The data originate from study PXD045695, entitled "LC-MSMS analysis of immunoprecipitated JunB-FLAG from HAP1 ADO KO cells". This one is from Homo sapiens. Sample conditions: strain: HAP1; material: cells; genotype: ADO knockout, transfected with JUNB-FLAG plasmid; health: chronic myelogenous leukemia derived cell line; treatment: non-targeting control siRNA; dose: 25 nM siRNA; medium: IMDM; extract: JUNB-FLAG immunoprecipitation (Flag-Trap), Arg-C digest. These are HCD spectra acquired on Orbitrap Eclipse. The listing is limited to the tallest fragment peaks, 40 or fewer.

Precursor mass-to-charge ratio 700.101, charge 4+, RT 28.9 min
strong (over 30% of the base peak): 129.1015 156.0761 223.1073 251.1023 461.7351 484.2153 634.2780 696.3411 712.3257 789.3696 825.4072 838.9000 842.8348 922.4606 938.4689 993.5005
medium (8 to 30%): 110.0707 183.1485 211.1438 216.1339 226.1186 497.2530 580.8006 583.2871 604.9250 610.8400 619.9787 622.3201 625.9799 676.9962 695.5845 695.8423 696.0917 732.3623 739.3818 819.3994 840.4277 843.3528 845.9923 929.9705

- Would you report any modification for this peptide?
  Yes. Reportable: carbamidomethylation on C11.

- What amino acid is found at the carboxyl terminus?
  Histidine (H)

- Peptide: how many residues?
  25 residues long.

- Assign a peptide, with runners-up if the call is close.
  1) DYSKKPTPDKC[Carbamidomethyl]AADVKAPLEVAQEH, probability 99%

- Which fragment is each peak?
  110.0707 = immonium H | 156.0761 = y1 | 183.1485 = internal PL-CO | 211.1438 = internal PL | 216.1339 = internal SK | 251.1023 = a2 | 461.7351 = y8 2+ | 484.2153 = y4 | 497.2530 = y9 2+ | 580.8006 = b10 2+ | 583.2871 = y5 | 610.8400 = y11 2+ | 622.3201 = b5 | 625.9799 = b17 3+ | 695.8423 = parent-NH3 4+ | 696.0917 = parent-NH3 4+ iso1 | 696.3411 = b12 2+ | 712.3257 = y6 | 739.3818 = y14 2+ | 789.3696 = b14 2+ | 819.3994 = y15 2+ | 825.4072 = y7 | 838.9000 = b15 2+ | 840.4277 = y23 3+ | 922.4606 = y8 | 938.4689 = b17 2+ | 993.5005 = y9